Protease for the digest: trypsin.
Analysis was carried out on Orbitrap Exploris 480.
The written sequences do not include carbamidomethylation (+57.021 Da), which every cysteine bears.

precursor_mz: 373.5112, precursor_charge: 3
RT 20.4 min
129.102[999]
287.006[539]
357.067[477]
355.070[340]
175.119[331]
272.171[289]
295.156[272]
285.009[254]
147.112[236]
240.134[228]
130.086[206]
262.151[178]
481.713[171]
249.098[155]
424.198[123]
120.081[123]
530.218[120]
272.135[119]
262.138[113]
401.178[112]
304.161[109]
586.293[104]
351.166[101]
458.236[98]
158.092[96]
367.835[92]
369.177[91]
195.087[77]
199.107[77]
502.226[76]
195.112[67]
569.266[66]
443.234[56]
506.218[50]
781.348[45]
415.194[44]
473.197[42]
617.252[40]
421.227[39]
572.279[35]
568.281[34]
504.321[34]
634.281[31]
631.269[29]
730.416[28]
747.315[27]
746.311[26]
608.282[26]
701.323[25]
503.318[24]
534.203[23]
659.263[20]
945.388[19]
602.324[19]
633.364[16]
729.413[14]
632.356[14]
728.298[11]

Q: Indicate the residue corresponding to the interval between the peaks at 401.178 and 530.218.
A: The observed gap, 129.040, agrees with the residue mass of glutamate (E), 129.043.

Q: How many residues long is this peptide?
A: Peptide length = 8 residues.

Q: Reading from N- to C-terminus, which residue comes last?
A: Arginine, symbol R.

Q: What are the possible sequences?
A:
- RDEEERER, 0.99

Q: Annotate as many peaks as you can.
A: y_1-17 158.092; y_1 175.119; b_2 272.135; y_4^2 295.156; y_2 304.161; y_5-17^2 351.166; precursor-17^3 367.835; b_3 401.178; y_6-18^2 415.194; y_6^2 424.198; y_3-17 443.234; y_7-17^2 473.197; y_7^2 481.713; a_4 502.226; b_4 530.218; y_4-17 572.279; a_5 631.269; b_5 659.263; y_5-17 701.323; y_7-17 945.388

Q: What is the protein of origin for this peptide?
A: E3 ubiquitin-protein ligase BRE1A (RNF20, Q5VTR2, Homo sapiens), residues 564 to 571; it is shared, with other genes numbering 1.

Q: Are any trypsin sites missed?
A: 2, on the C-terminal side of R1 and R6.